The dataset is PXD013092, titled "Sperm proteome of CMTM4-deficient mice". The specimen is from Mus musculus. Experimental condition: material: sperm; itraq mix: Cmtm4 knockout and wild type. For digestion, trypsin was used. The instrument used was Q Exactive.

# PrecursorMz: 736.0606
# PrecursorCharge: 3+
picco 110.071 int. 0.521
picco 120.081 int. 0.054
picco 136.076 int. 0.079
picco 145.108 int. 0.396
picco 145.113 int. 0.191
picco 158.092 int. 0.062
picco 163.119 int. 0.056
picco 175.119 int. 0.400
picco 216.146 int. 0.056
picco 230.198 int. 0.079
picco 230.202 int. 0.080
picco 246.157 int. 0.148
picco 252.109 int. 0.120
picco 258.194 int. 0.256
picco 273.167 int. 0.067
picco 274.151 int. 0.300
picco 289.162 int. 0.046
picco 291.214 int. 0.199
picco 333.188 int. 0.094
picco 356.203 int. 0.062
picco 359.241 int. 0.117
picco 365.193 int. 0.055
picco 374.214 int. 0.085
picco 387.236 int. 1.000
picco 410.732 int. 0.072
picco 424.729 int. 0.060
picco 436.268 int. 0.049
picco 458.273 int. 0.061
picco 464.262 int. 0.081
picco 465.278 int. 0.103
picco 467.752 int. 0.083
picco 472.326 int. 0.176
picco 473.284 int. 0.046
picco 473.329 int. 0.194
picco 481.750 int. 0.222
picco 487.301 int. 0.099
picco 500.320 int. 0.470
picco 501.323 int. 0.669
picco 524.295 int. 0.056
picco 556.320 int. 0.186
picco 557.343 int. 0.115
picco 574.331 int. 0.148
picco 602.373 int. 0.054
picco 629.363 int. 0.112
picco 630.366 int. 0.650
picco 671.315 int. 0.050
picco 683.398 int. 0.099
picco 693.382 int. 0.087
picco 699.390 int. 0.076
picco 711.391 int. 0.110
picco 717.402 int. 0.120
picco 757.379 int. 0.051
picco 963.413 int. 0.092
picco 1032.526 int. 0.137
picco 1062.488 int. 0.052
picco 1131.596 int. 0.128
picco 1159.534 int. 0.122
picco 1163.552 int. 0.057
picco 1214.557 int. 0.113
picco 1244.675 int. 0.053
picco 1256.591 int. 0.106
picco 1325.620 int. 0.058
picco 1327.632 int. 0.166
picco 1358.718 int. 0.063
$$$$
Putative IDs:
1) (+144.10)-GATLSHHNIVNNSMLIGQR	0.99
Theoretical neutral mass: 2205.1559 Da
Share of listed intensity explained: 33%
Bond coverage: 12 of 18
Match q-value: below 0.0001
Protein: Medium-chain acyl-CoA ligase ACSF2, mitochondrial (Acsf2, Q8VCW8)
Position in protein: 272-290
Protein's organism: Mus musculus
Precursor neutral mass: 2205.160 Da
Ion assignments:
y1	175.119
y4	473.284
y6	717.402
y9	1032.526
y10	1131.596
y11	1244.675
y12	1358.718
b2	273.167
b3	374.214
b4	487.301
b5	574.331
b6	711.391
b6(2+)	356.203
b7(2+)	424.729
b8(2+)	481.750
y1-17	158.092
b5-18	556.320
b6-18	693.382
a6	683.398
int. HNI	365.193
int. HNIV	464.262
Imm-H	110.071
whole tag	145.108